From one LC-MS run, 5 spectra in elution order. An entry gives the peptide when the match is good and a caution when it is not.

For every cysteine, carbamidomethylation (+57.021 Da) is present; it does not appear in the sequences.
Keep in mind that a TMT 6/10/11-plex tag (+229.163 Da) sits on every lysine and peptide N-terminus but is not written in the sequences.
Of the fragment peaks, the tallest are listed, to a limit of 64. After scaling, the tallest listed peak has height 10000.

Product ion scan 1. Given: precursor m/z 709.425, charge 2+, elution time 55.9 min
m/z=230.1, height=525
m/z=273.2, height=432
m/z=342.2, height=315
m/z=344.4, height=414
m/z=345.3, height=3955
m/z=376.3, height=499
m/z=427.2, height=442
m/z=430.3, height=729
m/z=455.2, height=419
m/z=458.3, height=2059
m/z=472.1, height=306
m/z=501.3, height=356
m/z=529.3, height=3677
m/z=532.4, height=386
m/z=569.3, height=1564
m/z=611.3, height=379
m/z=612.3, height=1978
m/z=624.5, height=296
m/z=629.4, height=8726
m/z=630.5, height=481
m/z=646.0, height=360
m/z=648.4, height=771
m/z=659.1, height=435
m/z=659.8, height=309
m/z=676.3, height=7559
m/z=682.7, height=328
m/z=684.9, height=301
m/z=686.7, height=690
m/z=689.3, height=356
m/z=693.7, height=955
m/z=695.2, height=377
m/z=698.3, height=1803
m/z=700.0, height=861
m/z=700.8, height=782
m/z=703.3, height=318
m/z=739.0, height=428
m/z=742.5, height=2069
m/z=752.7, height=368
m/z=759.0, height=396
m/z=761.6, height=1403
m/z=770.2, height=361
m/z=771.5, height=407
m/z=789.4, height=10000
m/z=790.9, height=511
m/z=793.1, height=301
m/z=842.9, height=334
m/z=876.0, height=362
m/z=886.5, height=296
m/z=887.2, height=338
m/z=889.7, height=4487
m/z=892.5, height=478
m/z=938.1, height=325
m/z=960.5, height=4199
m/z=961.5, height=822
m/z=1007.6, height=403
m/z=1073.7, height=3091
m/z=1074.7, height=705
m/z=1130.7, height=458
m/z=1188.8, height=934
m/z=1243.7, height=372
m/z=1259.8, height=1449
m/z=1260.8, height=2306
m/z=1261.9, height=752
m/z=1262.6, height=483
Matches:
1. DLAFIPPFIR 99%
From protein: Tectonic-2 (TCTN2, Q96GX1)
Species: Homo sapiens
Measured neutral mass: 1416.835 Da
Fragment ions:
m/z=230.1, height=525, id=unknown
m/z=273.2, height=432, id=unknown
m/z=342.2, height=315, id=unknown
m/z=344.4, height=414, id=unknown
m/z=345.3, height=3955, id=b1+
m/z=376.3, height=499, id=unknown
m/z=427.2, height=442, id=unknown
m/z=430.3, height=729, id=a2+
m/z=455.2, height=419, id=unknown
m/z=458.3, height=2059, id=b2+
m/z=472.1, height=306, id=unknown
m/z=501.3, height=356, id=a3+
m/z=529.3, height=3677, id=b3+
m/z=532.4, height=386, id=y4+
m/z=569.3, height=1564, id=unknown
m/z=611.3, height=379, id=unknown
m/z=612.3, height=1978, id=y5-NH3+
m/z=624.5, height=296, id=unknown
m/z=629.4, height=8726, id=y5+
m/z=630.5, height=481, id=y5+ M+1
m/z=646.0, height=360, id=unknown
m/z=648.4, height=771, id=a4+
m/z=659.1, height=435, id=unknown
m/z=659.8, height=309, id=unknown
m/z=676.3, height=7559, id=b4+
m/z=682.7, height=328, id=unknown
m/z=684.9, height=301, id=unknown
m/z=686.7, height=690, id=unknown
m/z=689.3, height=356, id=unknown
m/z=693.7, height=955, id=unknown
m/z=695.2, height=377, id=unknown
m/z=698.3, height=1803, id=unknown
m/z=700.0, height=861, id=unknown
m/z=700.8, height=782, id=unknown
m/z=703.3, height=318, id=unknown
m/z=739.0, height=428, id=unknown
m/z=742.5, height=2069, id=y6+
m/z=752.7, height=368, id=unknown
m/z=759.0, height=396, id=unknown
m/z=761.6, height=1403, id=a5+
m/z=770.2, height=361, id=unknown
m/z=771.5, height=407, id=b5-H2O+
m/z=789.4, height=10000, id=b5+
m/z=790.9, height=511, id=unknown
m/z=793.1, height=301, id=unknown
m/z=842.9, height=334, id=unknown
m/z=876.0, height=362, id=unknown
m/z=886.5, height=296, id=b6+
m/z=887.2, height=338, id=unknown
m/z=889.7, height=4487, id=y7+
m/z=892.5, height=478, id=unknown
m/z=938.1, height=325, id=unknown
m/z=960.5, height=4199, id=y8+
m/z=961.5, height=822, id=y8+ M+1
m/z=1007.6, height=403, id=unknown
m/z=1073.7, height=3091, id=y9+
m/z=1074.7, height=705, id=y9+ M+1
m/z=1130.7, height=458, id=b8+
m/z=1188.8, height=934, id=unknown
m/z=1243.7, height=372, id=b9+
m/z=1259.8, height=1449, id=unknown
m/z=1260.8, height=2306, id=unknown
m/z=1261.9, height=752, id=unknown
m/z=1262.6, height=483, id=unknown

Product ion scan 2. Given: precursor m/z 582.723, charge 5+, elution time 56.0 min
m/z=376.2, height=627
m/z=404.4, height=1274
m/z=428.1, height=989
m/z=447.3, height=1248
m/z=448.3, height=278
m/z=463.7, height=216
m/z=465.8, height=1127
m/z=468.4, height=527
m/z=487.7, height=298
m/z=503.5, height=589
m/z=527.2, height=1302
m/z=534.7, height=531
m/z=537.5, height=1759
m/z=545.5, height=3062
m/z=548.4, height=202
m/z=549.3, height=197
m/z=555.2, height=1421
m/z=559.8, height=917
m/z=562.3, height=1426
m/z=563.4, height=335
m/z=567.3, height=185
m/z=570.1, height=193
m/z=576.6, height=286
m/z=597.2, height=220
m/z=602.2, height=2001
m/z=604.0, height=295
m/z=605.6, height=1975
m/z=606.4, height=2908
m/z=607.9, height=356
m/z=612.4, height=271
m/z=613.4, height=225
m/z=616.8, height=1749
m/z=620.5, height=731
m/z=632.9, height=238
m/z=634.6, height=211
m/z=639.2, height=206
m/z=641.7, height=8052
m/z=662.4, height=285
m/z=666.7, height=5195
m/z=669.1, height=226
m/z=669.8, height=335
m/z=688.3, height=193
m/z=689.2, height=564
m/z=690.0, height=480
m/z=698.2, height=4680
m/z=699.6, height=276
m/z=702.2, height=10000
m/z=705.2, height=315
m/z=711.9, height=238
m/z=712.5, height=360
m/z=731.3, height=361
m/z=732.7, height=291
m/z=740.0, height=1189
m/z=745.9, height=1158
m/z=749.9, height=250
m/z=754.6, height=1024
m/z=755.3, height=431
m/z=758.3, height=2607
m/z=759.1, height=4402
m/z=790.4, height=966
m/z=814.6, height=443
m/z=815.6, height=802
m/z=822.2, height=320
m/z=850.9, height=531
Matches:
1. KEEEDLEALIAHFQTLDAK with a sodium ion in place of a proton (+21.982 Da); the site is not settled 90%
From protein: Kelch domain-containing protein 4 (KLHDC4, Q8TBB5)
Species: Homo sapiens
Measured neutral mass: 2908.579 Da
Fragment ions:
m/z=376.2, height=627, id=y1+
m/z=404.4, height=1274, id=unknown
m/z=428.1, height=989, id=y9+++
m/z=447.3, height=1248, id=y2+
m/z=448.3, height=278, id=y2+ M+1
m/z=463.7, height=216, id=unknown
m/z=465.8, height=1127, id=y10+++
m/z=468.4, height=527, id=unknown
m/z=487.7, height=298, id=unknown
m/z=503.5, height=589, id=unknown
m/z=527.2, height=1302, id=y12+++
m/z=534.7, height=531, id=unknown
m/z=537.5, height=1759, id=y7++
m/z=545.5, height=3062, id=b5++
m/z=548.4, height=202, id=unknown
m/z=549.3, height=197, id=unknown
m/z=555.2, height=1421, id=unknown
m/z=559.8, height=917, id=unknown
m/z=562.3, height=1426, id=unknown
m/z=563.4, height=335, id=unknown
m/z=567.3, height=185, id=unknown
m/z=570.1, height=193, id=unknown
m/z=576.6, height=286, id=unknown
m/z=597.2, height=220, id=unknown
m/z=602.2, height=2001, id=unknown
m/z=604.0, height=295, id=unknown
m/z=605.6, height=1975, id=unknown
m/z=606.4, height=2908, id=unknown
m/z=607.9, height=356, id=unknown
m/z=612.4, height=271, id=unknown
m/z=613.4, height=225, id=unknown
m/z=616.8, height=1749, id=unknown
m/z=620.5, height=731, id=unknown
m/z=632.9, height=238, id=unknown
m/z=634.6, height=211, id=unknown
m/z=639.2, height=206, id=unknown
m/z=641.7, height=8052, id=y9++
m/z=662.4, height=285, id=unknown
m/z=666.7, height=5195, id=b7++
m/z=669.1, height=226, id=unknown
m/z=669.8, height=335, id=unknown
m/z=688.3, height=193, id=unknown
m/z=689.2, height=564, id=unknown
m/z=690.0, height=480, id=unknown
m/z=698.2, height=4680, id=y10++
m/z=699.6, height=276, id=unknown
m/z=702.2, height=10000, id=b8++
m/z=705.2, height=315, id=unknown
m/z=711.9, height=238, id=unknown
m/z=712.5, height=360, id=unknown
m/z=731.3, height=361, id=unknown
m/z=732.7, height=291, id=unknown
m/z=740.0, height=1189, id=unknown
m/z=745.9, height=1158, id=unknown
m/z=749.9, height=250, id=unknown
m/z=754.6, height=1024, id=y11++
m/z=755.3, height=431, id=unknown
m/z=758.3, height=2607, id=unknown
m/z=759.1, height=4402, id=unknown
m/z=790.4, height=966, id=y12++
m/z=814.6, height=443, id=unknown
m/z=815.6, height=802, id=unknown
m/z=822.2, height=320, id=unknown
m/z=850.9, height=531, id=unknown

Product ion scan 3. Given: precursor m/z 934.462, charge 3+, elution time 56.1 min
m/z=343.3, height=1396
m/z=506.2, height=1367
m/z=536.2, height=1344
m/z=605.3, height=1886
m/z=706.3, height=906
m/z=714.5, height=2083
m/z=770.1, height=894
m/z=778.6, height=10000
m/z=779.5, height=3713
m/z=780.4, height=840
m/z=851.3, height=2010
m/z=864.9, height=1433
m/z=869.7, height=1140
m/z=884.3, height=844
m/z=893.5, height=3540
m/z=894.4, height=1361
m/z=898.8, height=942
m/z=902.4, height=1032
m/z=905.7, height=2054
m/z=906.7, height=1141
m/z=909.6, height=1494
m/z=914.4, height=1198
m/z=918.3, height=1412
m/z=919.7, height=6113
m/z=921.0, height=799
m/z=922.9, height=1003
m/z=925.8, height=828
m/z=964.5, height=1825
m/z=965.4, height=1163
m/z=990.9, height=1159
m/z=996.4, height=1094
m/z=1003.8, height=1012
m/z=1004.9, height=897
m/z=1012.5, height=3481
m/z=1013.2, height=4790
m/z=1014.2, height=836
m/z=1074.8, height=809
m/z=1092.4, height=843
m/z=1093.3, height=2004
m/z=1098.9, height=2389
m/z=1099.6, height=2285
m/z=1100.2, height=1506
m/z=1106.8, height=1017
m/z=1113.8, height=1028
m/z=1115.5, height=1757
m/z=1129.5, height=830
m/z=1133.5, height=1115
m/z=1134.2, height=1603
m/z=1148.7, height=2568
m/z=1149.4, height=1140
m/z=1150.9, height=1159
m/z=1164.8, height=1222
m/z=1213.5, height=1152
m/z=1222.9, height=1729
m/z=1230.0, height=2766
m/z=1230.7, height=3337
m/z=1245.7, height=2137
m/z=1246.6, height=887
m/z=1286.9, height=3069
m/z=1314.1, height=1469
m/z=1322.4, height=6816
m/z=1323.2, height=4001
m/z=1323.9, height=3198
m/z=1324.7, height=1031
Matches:
1. LYVTYFGGDEAAGLEADLECK with a sodium ion in place of a proton (+21.982 Da); the site is not settled 90%
From protein: Alanine--tRNA ligase, cytoplasmic (AARS1, P49588)
Species: Homo sapiens
Measured neutral mass: 2800.364 Da
Fragment ions:
m/z=343.3, height=1396, id=b1+
m/z=506.2, height=1367, id=unknown
m/z=536.2, height=1344, id=unknown
m/z=605.3, height=1886, id=b3+
m/z=706.3, height=906, id=unknown
m/z=714.5, height=2083, id=y11++ or b11-H2O++
m/z=770.1, height=894, id=unknown
m/z=778.6, height=10000, id=unknown
m/z=779.5, height=3713, id=unknown
m/z=780.4, height=840, id=unknown
m/z=851.3, height=2010, id=unknown
m/z=864.9, height=1433, id=y14++
m/z=869.7, height=1140, id=unknown
m/z=884.3, height=844, id=unknown
m/z=893.5, height=3540, id=y5+
m/z=894.4, height=1361, id=y5+ M+1
m/z=898.8, height=942, id=unknown
m/z=902.4, height=1032, id=unknown
m/z=905.7, height=2054, id=unknown
m/z=906.7, height=1141, id=unknown
m/z=909.6, height=1494, id=unknown
m/z=914.4, height=1198, id=unknown
m/z=918.3, height=1412, id=unknown
m/z=919.7, height=6113, id=b15++
m/z=921.0, height=799, id=unknown
m/z=922.9, height=1003, id=unknown
m/z=925.8, height=828, id=unknown
m/z=964.5, height=1825, id=y6+
m/z=965.4, height=1163, id=y6+ M+1
m/z=990.9, height=1159, id=unknown
m/z=996.4, height=1094, id=unknown
m/z=1003.8, height=1012, id=unknown
m/z=1004.9, height=897, id=unknown
m/z=1012.5, height=3481, id=b17++
m/z=1013.2, height=4790, id=unknown
m/z=1014.2, height=836, id=unknown
m/z=1074.8, height=809, id=unknown
m/z=1092.4, height=843, id=unknown
m/z=1093.3, height=2004, id=unknown
m/z=1098.9, height=2389, id=y18++
m/z=1099.6, height=2285, id=unknown
m/z=1100.2, height=1506, id=unknown
m/z=1106.8, height=1017, id=unknown
m/z=1113.8, height=1028, id=unknown
m/z=1115.5, height=1757, id=y7+
m/z=1129.5, height=830, id=unknown
m/z=1133.5, height=1115, id=b19++
m/z=1134.2, height=1603, id=unknown
m/z=1148.7, height=2568, id=y19++
m/z=1149.4, height=1140, id=unknown
m/z=1150.9, height=1159, id=unknown
m/z=1164.8, height=1222, id=unknown
m/z=1213.5, height=1152, id=b20++
m/z=1222.9, height=1729, id=unknown
m/z=1230.0, height=2766, id=y20++
m/z=1230.7, height=3337, id=unknown
m/z=1245.7, height=2137, id=b9+
m/z=1246.6, height=887, id=b9+ M+1
m/z=1286.9, height=3069, id=unknown
m/z=1314.1, height=1469, id=unknown
m/z=1322.4, height=6816, id=unknown
m/z=1323.2, height=4001, id=unknown
m/z=1323.9, height=3198, id=unknown
m/z=1324.7, height=1031, id=unknown

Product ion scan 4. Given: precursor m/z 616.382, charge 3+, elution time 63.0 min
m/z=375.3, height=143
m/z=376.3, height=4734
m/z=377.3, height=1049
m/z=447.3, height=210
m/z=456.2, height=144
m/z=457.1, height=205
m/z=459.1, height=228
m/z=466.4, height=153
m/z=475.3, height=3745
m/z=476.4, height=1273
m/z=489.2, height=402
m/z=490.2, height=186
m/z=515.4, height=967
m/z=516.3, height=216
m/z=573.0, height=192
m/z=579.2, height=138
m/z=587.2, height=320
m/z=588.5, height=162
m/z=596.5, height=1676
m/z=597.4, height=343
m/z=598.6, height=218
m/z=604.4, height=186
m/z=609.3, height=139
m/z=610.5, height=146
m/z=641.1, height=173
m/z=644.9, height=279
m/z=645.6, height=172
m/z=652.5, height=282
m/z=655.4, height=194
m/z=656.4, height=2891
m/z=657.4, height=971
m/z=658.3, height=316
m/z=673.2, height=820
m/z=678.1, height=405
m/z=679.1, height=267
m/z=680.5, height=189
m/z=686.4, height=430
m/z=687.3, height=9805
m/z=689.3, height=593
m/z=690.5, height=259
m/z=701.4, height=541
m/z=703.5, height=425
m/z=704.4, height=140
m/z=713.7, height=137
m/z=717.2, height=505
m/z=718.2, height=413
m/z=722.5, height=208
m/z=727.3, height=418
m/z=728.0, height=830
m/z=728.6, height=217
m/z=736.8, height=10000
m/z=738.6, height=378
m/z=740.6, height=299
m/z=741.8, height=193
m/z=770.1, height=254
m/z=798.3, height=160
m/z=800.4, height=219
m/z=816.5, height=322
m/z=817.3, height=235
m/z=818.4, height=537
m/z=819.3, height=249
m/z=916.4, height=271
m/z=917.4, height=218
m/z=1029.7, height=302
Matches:
1. SLLIPYLDN[Deamidated]LVK 98%
From protein: Importin-5 (IPO5, O00410)
Species: Homo sapiens
Measured neutral mass: 1846.124 Da
Fragment ions:
m/z=375.3, height=143, id=unknown
m/z=376.3, height=4734, id=y1+
m/z=377.3, height=1049, id=y1+ M+1
m/z=447.3, height=210, id=unknown
m/z=456.2, height=144, id=unknown
m/z=457.1, height=205, id=unknown
m/z=459.1, height=228, id=unknown
m/z=466.4, height=153, id=unknown
m/z=475.3, height=3745, id=y2+
m/z=476.4, height=1273, id=y2+ M+1
m/z=489.2, height=402, id=unknown
m/z=490.2, height=186, id=unknown
m/z=515.4, height=967, id=a3+ or b7++
m/z=516.3, height=216, id=unknown
m/z=573.0, height=192, id=unknown
m/z=579.2, height=138, id=unknown
m/z=587.2, height=320, id=unknown
m/z=588.5, height=162, id=unknown
m/z=596.5, height=1676, id=y8++
m/z=597.4, height=343, id=unknown
m/z=598.6, height=218, id=unknown
m/z=604.4, height=186, id=unknown
m/z=609.3, height=139, id=unknown
m/z=610.5, height=146, id=unknown
m/z=641.1, height=173, id=unknown
m/z=644.9, height=279, id=unknown
m/z=645.6, height=172, id=unknown
m/z=652.5, height=282, id=unknown
m/z=655.4, height=194, id=unknown
m/z=656.4, height=2891, id=b4+
m/z=657.4, height=971, id=b4+ M+1
m/z=658.3, height=316, id=unknown
m/z=673.2, height=820, id=unknown
m/z=678.1, height=405, id=unknown
m/z=679.1, height=267, id=unknown
m/z=680.5, height=189, id=unknown
m/z=686.4, height=430, id=y4-NH3+
m/z=687.3, height=9805, id=b10++
m/z=689.3, height=593, id=unknown
m/z=690.5, height=259, id=unknown
m/z=701.4, height=541, id=unknown
m/z=703.5, height=425, id=y4+
m/z=704.4, height=140, id=y4+ M+1
m/z=713.7, height=137, id=unknown
m/z=717.2, height=505, id=unknown
m/z=718.2, height=413, id=unknown
m/z=722.5, height=208, id=unknown
m/z=727.3, height=418, id=unknown
m/z=728.0, height=830, id=unknown
m/z=728.6, height=217, id=unknown
m/z=736.8, height=10000, id=b11++
m/z=738.6, height=378, id=unknown
m/z=740.6, height=299, id=unknown
m/z=741.8, height=193, id=unknown
m/z=770.1, height=254, id=unknown
m/z=798.3, height=160, id=unknown
m/z=800.4, height=219, id=unknown
m/z=816.5, height=322, id=unknown
m/z=817.3, height=235, id=unknown
m/z=818.4, height=537, id=unknown
m/z=819.3, height=249, id=unknown
m/z=916.4, height=271, id=unknown
m/z=917.4, height=218, id=unknown
m/z=1029.7, height=302, id=b7+

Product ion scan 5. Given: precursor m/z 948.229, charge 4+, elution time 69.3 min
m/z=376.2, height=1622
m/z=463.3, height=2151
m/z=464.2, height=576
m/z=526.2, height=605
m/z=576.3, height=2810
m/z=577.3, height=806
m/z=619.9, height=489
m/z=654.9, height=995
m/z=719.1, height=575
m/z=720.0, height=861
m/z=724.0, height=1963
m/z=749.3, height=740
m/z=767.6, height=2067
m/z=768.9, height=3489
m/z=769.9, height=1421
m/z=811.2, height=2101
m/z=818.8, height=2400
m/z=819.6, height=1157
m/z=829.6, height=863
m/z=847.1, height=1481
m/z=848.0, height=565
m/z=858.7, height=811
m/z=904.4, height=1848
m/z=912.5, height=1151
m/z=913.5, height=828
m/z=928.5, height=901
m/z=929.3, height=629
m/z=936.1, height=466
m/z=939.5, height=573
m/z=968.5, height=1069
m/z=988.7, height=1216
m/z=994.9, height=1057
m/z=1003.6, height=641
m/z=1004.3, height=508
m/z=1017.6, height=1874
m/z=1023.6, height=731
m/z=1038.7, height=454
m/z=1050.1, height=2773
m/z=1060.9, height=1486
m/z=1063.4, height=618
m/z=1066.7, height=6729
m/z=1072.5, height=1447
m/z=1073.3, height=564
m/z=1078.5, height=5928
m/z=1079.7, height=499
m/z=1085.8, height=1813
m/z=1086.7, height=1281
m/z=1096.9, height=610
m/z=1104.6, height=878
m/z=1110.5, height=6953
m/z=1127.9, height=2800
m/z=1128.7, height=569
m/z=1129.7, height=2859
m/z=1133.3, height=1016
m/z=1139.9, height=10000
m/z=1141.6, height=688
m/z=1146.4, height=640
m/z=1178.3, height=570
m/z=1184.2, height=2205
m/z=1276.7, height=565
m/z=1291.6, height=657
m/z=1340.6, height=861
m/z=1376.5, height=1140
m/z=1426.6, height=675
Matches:
1. EPPPVYPDLAEVVGYQWSSPSEATESFLSK with a sodium ion in place of a proton (+21.982 Da); the site is not settled 40%
Measured neutral mass: 3788.887 Da
Fragment ions:
m/z=376.2, height=1622, id=y1+
m/z=463.3, height=2151, id=y2+
m/z=464.2, height=576, id=y2+ M+1
m/z=526.2, height=605, id=unknown
m/z=576.3, height=2810, id=y3+
m/z=577.3, height=806, id=y3+ M+1
m/z=619.9, height=489, id=unknown
m/z=654.9, height=995, id=unknown
m/z=719.1, height=575, id=unknown
m/z=720.0, height=861, id=unknown
m/z=724.0, height=1963, id=y11++
m/z=749.3, height=740, id=b5+
m/z=767.6, height=2067, id=y12++
m/z=768.9, height=3489, id=b12++
m/z=769.9, height=1421, id=unknown
m/z=811.2, height=2101, id=y13++
m/z=818.8, height=2400, id=unknown
m/z=819.6, height=1157, id=unknown
m/z=829.6, height=863, id=unknown
m/z=847.1, height=1481, id=b14++
m/z=848.0, height=565, id=unknown
m/z=858.7, height=811, id=unknown
m/z=904.4, height=1848, id=unknown
m/z=912.5, height=1151, id=b6+
m/z=913.5, height=828, id=b6+ M+1
m/z=928.5, height=901, id=b15++
m/z=929.3, height=629, id=unknown
m/z=936.1, height=466, id=unknown
m/z=939.5, height=573, id=y6+
m/z=968.5, height=1069, id=unknown
m/z=988.7, height=1216, id=unknown
m/z=994.9, height=1057, id=unknown
m/z=1003.6, height=641, id=unknown
m/z=1004.3, height=508, id=unknown
m/z=1017.6, height=1874, id=unknown
m/z=1023.6, height=731, id=y7-NH3+
m/z=1038.7, height=454, id=unknown
m/z=1050.1, height=2773, id=unknown
m/z=1060.9, height=1486, id=unknown
m/z=1063.4, height=618, id=unknown
m/z=1066.7, height=6729, id=unknown
m/z=1072.5, height=1447, id=unknown
m/z=1073.3, height=564, id=unknown
m/z=1078.5, height=5928, id=y17++
m/z=1079.7, height=499, id=unknown
m/z=1085.8, height=1813, id=b17++
m/z=1086.7, height=1281, id=unknown
m/z=1096.9, height=610, id=unknown
m/z=1104.6, height=878, id=unknown
m/z=1110.5, height=6953, id=unknown
m/z=1127.9, height=2800, id=y18++
m/z=1128.7, height=569, id=unknown
m/z=1129.7, height=2859, id=unknown
m/z=1133.3, height=1016, id=unknown
m/z=1139.9, height=10000, id=unknown
m/z=1141.6, height=688, id=unknown
m/z=1146.4, height=640, id=unknown
m/z=1178.3, height=570, id=unknown
m/z=1184.2, height=2205, id=unknown
m/z=1276.7, height=565, id=unknown
m/z=1291.6, height=657, id=unknown
m/z=1340.6, height=861, id=b22++
m/z=1376.5, height=1140, id=unknown
m/z=1426.6, height=675, id=unknown

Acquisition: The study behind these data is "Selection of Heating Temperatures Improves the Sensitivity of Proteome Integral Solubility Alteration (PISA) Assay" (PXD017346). The sample was obtained from Homo sapiens. Experimental condition: material: cell line lysate. Digest: trypsin. Run on Orbitrap Fusion, fragmented with CID. Fragment masses are of low resolution, good to about 0.5 m/z.